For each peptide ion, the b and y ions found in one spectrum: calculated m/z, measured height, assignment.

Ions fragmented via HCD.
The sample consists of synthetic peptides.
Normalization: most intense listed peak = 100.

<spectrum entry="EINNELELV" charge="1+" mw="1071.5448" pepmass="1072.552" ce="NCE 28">
<ms2>
<p mz="243.134" intensity="15" label="b2"/>
<p mz="357.177" intensity="21" label="b3"/>
<p mz="471.220" intensity="32" label="b4"/>
<p mz="600.262" intensity="100" label="b5"/>
<p mz="713.346" intensity="33" label="b6"/>
<p mz="842.389" intensity="34" label="b7"/>
<p mz="955.473" intensity="12" label="b8"/>
</ms2>
</spectrum>

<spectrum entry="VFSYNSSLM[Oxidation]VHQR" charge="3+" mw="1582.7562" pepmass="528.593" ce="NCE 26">
<ms2>
<p mz="175.119" intensity="2" label="y1"/>
<p mz="247.144" intensity="19" label="b2"/>
<p mz="303.178" intensity="4" label="y2"/>
<p mz="334.176" intensity="3" label="b3"/>
<p mz="440.236" intensity="5" label="y3"/>
<p mz="443.732" intensity="2" label="y7++"/>
<p mz="487.248" intensity="7" label="y8++"/>
<p mz="539.305" intensity="3" label="y4"/>
<p mz="544.269" intensity="15" label="y9++"/>
<p mz="625.801" intensity="17" label="y10++"/>
<p mz="669.317" intensity="100" label="y11++"/>
<p mz="686.340" intensity="5" label="y5"/>
<p mz="742.851" intensity="26" label="y12++"/>
<p mz="799.424" intensity="2" label="y6"/>
<p mz="886.456" intensity="4" label="y7"/>
<p mz="973.488" intensity="4" label="y8"/>
<p mz="1087.531" intensity="3" label="y9"/>
</ms2>
</spectrum>

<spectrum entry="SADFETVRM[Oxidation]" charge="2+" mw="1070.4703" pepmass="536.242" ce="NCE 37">
<ms2>
<p mz="159.076" intensity="60" label="b2"/>
<p mz="166.053" intensity="100" label="y1"/>
<p mz="274.103" intensity="53" label="b3"/>
<p mz="322.154" intensity="10" label="y2"/>
<p mz="421.223" intensity="13" label="y3"/>
<p mz="522.270" intensity="49" label="y4"/>
<p mz="651.313" intensity="47" label="y5"/>
<p mz="798.381" intensity="16" label="y6"/>
<p mz="906.432" intensity="5" label="b8"/>
<p mz="913.408" intensity="18" label="y7"/>
</ms2>
</spectrum>

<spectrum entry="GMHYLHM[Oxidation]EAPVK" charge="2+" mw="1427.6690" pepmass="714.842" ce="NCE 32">
<ms2>
<p mz="147.113" intensity="41" label="y1"/>
<p mz="246.181" intensity="9" label="y2"/>
<p mz="326.128" intensity="100" label="b3"/>
<p mz="343.234" intensity="76" label="y3"/>
<p mz="414.208" intensity="7" label="y7++"/>
<p mz="414.271" intensity="31" label="y4"/>
<p mz="443.689" intensity="6" label="b7++"/>
<p mz="489.191" intensity="45" label="b4"/>
<p mz="508.210" intensity="24" label="b8++"/>
<p mz="543.314" intensity="9" label="y5"/>
<p mz="543.728" intensity="40" label="b9++"/>
<p mz="552.281" intensity="6" label="y9++"/>
<p mz="592.255" intensity="15" label="b10++"/>
<p mz="602.276" intensity="32" label="b5"/>
<p mz="620.811" intensity="40" label="y10++"/>
<p mz="641.789" intensity="4" label="b11++"/>
<p mz="686.331" intensity="4" label="y11++"/>
<p mz="690.349" intensity="12" label="y6"/>
<p mz="739.334" intensity="18" label="b6"/>
<p mz="827.408" intensity="37" label="y7"/>
<p mz="886.370" intensity="6" label="b7"/>
<p mz="940.492" intensity="28" label="y8"/>
<p mz="1015.412" intensity="12" label="b8"/>
<p mz="1086.450" intensity="32" label="b9"/>
<p mz="1103.555" intensity="30" label="y9"/>
<p mz="1282.571" intensity="6" label="b11"/>
</ms2>
</spectrum>

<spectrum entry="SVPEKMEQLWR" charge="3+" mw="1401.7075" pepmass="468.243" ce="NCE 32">
<ms2>
<p mz="175.119" intensity="44" label="y1"/>
<p mz="187.108" intensity="53" label="b2"/>
<p mz="237.645" intensity="2" label="y3++"/>
<p mz="361.198" intensity="55" label="y2"/>
<p mz="474.282" intensity="49" label="y3"/>
<p mz="495.763" intensity="64" label="y7++"/>
<p mz="560.284" intensity="27" label="y8++"/>
<p mz="602.341" intensity="42" label="y4"/>
<p mz="608.811" intensity="100" label="y9++"/>
<p mz="658.345" intensity="2" label="y10++"/>
<p mz="731.383" intensity="56" label="y5"/>
<p mz="862.424" intensity="83" label="y6"/>
<p mz="990.519" intensity="52" label="y7"/>
<p mz="1042.524" intensity="2" label="b9"/>
<p mz="1119.562" intensity="24" label="y8"/>
</ms2>
</spectrum>

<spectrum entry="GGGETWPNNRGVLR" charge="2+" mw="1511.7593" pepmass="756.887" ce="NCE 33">
<ms2>
<p mz="172.072" intensity="11" label="b3"/>
<p mz="175.119" intensity="100" label="y1"/>
<p mz="288.203" intensity="15" label="y2"/>
<p mz="301.114" intensity="28" label="b4"/>
<p mz="402.162" intensity="31" label="b5"/>
<p mz="444.293" intensity="31" label="y4"/>
<p mz="463.270" intensity="20" label="y8++"/>
<p mz="556.310" intensity="20" label="y9++"/>
<p mz="588.241" intensity="11" label="b6"/>
<p mz="606.833" intensity="72" label="y10++"/>
<p mz="925.533" intensity="17" label="y8"/>
<p mz="1225.571" intensity="11" label="b12"/>
<p mz="1338.655" intensity="37" label="b13"/>
</ms2>
</spectrum>

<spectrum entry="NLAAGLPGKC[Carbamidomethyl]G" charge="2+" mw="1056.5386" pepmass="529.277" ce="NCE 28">
<ms2>
<p mz="228.134" intensity="47" label="b2"/>
<p mz="236.070" intensity="6" label="y2"/>
<p mz="299.171" intensity="32" label="b3"/>
<p mz="364.165" intensity="3" label="y3"/>
<p mz="370.208" intensity="5" label="b4"/>
<p mz="421.186" intensity="3" label="y4"/>
<p mz="427.230" intensity="7" label="b5"/>
<p mz="518.239" intensity="100" label="y5"/>
<p mz="540.314" intensity="7" label="b6"/>
<p mz="631.323" intensity="7" label="y6"/>
<p mz="688.345" intensity="24" label="y7"/>
<p mz="759.382" intensity="35" label="y8"/>
<p mz="830.419" intensity="50" label="y9"/>
</ms2>
</spectrum>

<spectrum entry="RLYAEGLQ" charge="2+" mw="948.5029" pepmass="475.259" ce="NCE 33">
<ms2>
<p mz="147.076" intensity="99" label="y1"/>
<p mz="260.160" intensity="5" label="y2"/>
<p mz="270.192" intensity="2" label="b2"/>
<p mz="317.171" intensity="3" label="b5++"/>
<p mz="433.256" intensity="7" label="b3"/>
<p mz="504.293" intensity="14" label="b4"/>
<p mz="517.262" intensity="2" label="y5"/>
<p mz="633.336" intensity="24" label="b5"/>
<p mz="690.357" intensity="100" label="b6"/>
<p mz="803.441" intensity="43" label="b7"/>
</ms2>
</spectrum>

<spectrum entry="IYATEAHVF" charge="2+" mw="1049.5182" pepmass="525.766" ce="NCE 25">
<ms2>
<p mz="166.086" intensity="8" label="y1"/>
<p mz="265.155" intensity="2" label="y2"/>
<p mz="277.155" intensity="41" label="b2"/>
<p mz="348.192" intensity="8" label="b3"/>
<p mz="393.693" intensity="2" label="b7++"/>
<p mz="402.214" intensity="5" label="y3"/>
<p mz="443.227" intensity="3" label="b8++"/>
<p mz="449.239" intensity="1" label="b4"/>
<p mz="469.224" intensity="3" label="y8++"/>
<p mz="473.251" intensity="6" label="y4"/>
<p mz="602.293" intensity="6" label="y5"/>
<p mz="703.341" intensity="22" label="y6"/>
<p mz="774.378" intensity="100" label="y7"/>
<p mz="786.378" intensity="1" label="b7"/>
<p mz="885.446" intensity="2" label="b8"/>
<p mz="937.441" intensity="33" label="y8"/>
</ms2>
</spectrum>

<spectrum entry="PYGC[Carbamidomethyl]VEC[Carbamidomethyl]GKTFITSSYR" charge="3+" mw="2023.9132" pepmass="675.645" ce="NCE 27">
<ms2>
<p mz="175.119" intensity="6" label="y1"/>
<p mz="261.123" intensity="24" label="b2"/>
<p mz="318.145" intensity="9" label="b3"/>
<p mz="338.182" intensity="2" label="y2"/>
<p mz="425.214" intensity="3" label="y3"/>
<p mz="478.175" intensity="7" label="b4"/>
<p mz="512.246" intensity="12" label="y4"/>
<p mz="526.220" intensity="1" label="b9++"/>
<p mz="551.798" intensity="2" label="y9++"/>
<p mz="576.744" intensity="9" label="b10++"/>
<p mz="577.244" intensity="12" label="b5"/>
<p mz="580.309" intensity="3" label="y10++"/>
<p mz="613.294" intensity="42" label="y5"/>
<p mz="650.278" intensity="6" label="b11++"/>
<p mz="660.324" intensity="14" label="y11++"/>
<p mz="706.286" intensity="8" label="b6"/>
<p mz="706.820" intensity="2" label="b12++"/>
<p mz="724.846" intensity="12" label="y12++"/>
<p mz="726.378" intensity="26" label="y6"/>
<p mz="774.380" intensity="13" label="y13++"/>
<p mz="854.395" intensity="12" label="y14++"/>
<p mz="866.317" intensity="4" label="b7"/>
<p mz="873.446" intensity="24" label="y7"/>
<p mz="882.906" intensity="100" label="y15++"/>
<p mz="923.339" intensity="3" label="b8"/>
<p mz="964.438" intensity="63" label="y16++"/>
<p mz="974.494" intensity="32" label="y8"/>
<p mz="1051.434" intensity="6" label="b9"/>
<p mz="1102.589" intensity="3" label="y9"/>
<p mz="1152.481" intensity="2" label="b10"/>
<p mz="1159.611" intensity="6" label="y10"/>
<p mz="1319.641" intensity="5" label="y11"/>
<p mz="1448.684" intensity="4" label="y12"/>
</ms2>
</spectrum>

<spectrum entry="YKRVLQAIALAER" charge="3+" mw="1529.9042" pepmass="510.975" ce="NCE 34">
<ms2>
<p mz="175.119" intensity="12" label="y1"/>
<p mz="244.645" intensity="2" label="y4++"/>
<p mz="304.162" intensity="4" label="y2"/>
<p mz="330.713" intensity="2" label="b5++"/>
<p mz="336.706" intensity="1" label="y6++"/>
<p mz="375.199" intensity="26" label="y3"/>
<p mz="394.742" intensity="5" label="b6++"/>
<p mz="430.261" intensity="24" label="b7++"/>
<p mz="448.267" intensity="2" label="b3"/>
<p mz="486.803" intensity="8" label="b8++"/>
<p mz="488.283" intensity="39" label="y4"/>
<p mz="522.322" intensity="3" label="b9++"/>
<p mz="547.335" intensity="2" label="b4"/>
<p mz="559.320" intensity="100" label="y5"/>
<p mz="620.380" intensity="7" label="y11++"/>
<p mz="660.419" intensity="4" label="b5"/>
<p mz="672.404" intensity="20" label="y6"/>
<p mz="684.428" intensity="6" label="y12++"/>
<p mz="743.441" intensity="16" label="y7"/>
<p mz="788.478" intensity="6" label="b6"/>
<p mz="859.515" intensity="20" label="b7"/>
<p mz="871.500" intensity="2" label="y8"/>
<p mz="972.599" intensity="2" label="b8"/>
<p mz="1043.636" intensity="2" label="b9"/>
</ms2>
</spectrum>